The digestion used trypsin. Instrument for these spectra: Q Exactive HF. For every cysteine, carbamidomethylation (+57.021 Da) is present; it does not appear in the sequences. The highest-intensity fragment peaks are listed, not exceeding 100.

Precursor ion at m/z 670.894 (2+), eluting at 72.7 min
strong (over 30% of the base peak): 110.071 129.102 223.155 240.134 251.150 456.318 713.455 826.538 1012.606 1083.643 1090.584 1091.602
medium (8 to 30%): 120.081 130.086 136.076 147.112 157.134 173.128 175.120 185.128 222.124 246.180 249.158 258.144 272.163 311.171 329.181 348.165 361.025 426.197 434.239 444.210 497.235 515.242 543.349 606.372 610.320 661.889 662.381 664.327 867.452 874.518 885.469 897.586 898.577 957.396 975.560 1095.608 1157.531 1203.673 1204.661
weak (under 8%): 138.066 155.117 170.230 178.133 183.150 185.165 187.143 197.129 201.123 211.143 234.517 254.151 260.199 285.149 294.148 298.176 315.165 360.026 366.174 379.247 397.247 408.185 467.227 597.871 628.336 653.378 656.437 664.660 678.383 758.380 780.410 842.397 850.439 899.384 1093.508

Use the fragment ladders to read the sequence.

A precursor at m/z 670.894 with charge 2+ means a neutral mass of 1339.773 Da.

y ions: C-terminus first, starting mass water plus a proton (19.018):
y1 147.112: +128.094 = K
y2 246.180: +99.068 = V
y4 456.318: +210.138 = a gap that could be L/I + P
y5 543.349: +87.031 = S
y6 656.437: +113.088 = L/I
y7 713.455: +57.018 = G
y8 826.538: +113.083 = L/I
y9 897.586: +71.048 = A
y10 1012.606: +115.020 = D
y11 1083.643: +71.037 = A
Final y -> MH+: 257.14 = a gap that could be E + K, or R + T

In the b series, reading runs from the N-terminus and begins at a proton (1.007):
b2 258.144: +257.137 = a gap that could be E + K, or R + T
b3 329.181: +71.037 = A
b4 444.210: +115.029 = D
b5 515.242: +71.032 = A
b6 628.336: +113.094 = L/I
b? 885.469: +257.133 = a gap that could be A + W, or E + K, or R + T
b? 1095.608: +210.139 = a gap that could be L/I + P
How far from the last b ion to MH+ minus water? 227.16 = a gap that could be K + V

What the steps support is (257.137 Da)ADALGLS(210.139 Da)VK; they leave the rest open. Mass does not tell L from I, so L stands for either.

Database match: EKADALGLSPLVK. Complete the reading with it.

The gap of 257.137 is EK, calculated 257.138.
The gap of 210.139 is PL, calculated 210.137.
Calculated mass 1339.771 Da; observed 1339.773 Da.

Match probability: 99%
Fragment ions:
ion	m/z
y1-H2O	129.10
y1-NH3	130.09
y1	147.11
int AL-CO	157.13
int LS-CO	173.13
int PL-CO	183.15
int AL	185.13
int LS	201.12
int PL	211.14
b2-H2O	240.13
y2	246.18
b2	258.14
int LSP	298.18
b3-H2O	311.17
int KAD	315.17
b3	329.18
int SPLV	397.25
b4-H2O	426.20
b4	444.21
y4	456.32
b5-H2O	497.24
b5	515.24
y5	543.35
y12^2	606.37
b6-H2O	610.32
b6	628.34
y6	656.44
precursor-H2O^2	661.89
precursor-NH3^2	662.38
y7	713.46
y8	826.54
b9-H2O	867.45
b9	885.47
y9	897.59
y10	1012.61
y11	1083.64
b11	1095.61